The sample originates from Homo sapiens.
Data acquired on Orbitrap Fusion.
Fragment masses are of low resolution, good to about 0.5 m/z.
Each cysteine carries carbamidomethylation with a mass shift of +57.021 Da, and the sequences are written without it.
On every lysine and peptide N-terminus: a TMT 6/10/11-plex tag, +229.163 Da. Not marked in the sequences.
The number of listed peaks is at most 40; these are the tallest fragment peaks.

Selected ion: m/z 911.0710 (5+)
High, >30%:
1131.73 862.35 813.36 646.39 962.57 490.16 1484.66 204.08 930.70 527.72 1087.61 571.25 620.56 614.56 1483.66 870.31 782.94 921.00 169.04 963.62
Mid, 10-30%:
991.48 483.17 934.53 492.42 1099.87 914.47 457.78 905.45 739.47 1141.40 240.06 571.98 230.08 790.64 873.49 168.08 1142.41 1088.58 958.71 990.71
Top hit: no reliable match